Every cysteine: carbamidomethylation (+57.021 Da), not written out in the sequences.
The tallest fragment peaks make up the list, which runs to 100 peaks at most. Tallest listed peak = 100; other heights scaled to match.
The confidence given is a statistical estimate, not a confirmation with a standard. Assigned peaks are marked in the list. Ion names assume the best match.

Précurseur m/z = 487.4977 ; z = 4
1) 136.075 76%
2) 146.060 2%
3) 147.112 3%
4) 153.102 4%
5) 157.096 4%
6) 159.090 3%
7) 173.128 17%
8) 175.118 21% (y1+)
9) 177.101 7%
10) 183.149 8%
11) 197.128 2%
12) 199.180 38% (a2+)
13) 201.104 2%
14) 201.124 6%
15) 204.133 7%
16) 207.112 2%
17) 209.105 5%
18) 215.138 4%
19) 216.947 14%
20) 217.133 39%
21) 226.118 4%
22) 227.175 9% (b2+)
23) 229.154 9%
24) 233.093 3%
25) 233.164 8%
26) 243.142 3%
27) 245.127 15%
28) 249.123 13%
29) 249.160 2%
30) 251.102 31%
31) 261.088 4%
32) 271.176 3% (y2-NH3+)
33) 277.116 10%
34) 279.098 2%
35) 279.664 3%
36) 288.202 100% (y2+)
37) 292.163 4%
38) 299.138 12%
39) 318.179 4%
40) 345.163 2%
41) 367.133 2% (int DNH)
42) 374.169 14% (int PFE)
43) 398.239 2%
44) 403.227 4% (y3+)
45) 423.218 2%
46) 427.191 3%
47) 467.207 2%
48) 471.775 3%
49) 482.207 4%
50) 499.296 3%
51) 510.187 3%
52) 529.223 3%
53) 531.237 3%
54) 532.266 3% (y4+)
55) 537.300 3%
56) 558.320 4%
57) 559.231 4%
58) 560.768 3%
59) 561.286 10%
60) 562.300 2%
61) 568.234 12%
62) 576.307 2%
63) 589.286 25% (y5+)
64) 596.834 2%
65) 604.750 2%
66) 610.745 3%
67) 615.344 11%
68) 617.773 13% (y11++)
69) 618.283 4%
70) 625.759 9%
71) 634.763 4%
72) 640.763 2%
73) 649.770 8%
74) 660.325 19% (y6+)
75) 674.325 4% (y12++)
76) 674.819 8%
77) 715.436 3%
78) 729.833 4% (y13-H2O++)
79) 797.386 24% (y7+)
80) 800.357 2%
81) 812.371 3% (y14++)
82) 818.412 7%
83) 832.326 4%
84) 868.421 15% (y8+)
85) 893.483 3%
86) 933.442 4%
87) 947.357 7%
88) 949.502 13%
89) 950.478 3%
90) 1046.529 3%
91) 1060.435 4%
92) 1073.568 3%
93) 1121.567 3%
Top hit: LLPFELDNHAHAGEDIR [confident]
Mods: none
Precursor mass error: -1.5 ppm
Share of listed intensity explained: 37%
Cleavages seen: 12 of 16
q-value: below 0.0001
From protein: Aspartate--tRNA(Asp/Asn) ligase (aspS1, Q8DSG3)
Residues: 106-122
Taxon: Streptococcus mutans
Observed mass: 1945.962 Da

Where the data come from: Material from Streptococcus mutans serotype C was analysed. Recorded for this sample: material: cytoplasmic membrane; medium: Terleckyj defined medium; genotype: srtA deletion. Cleavage enzyme: trypsin. The measurements were made on Q Exactive HF.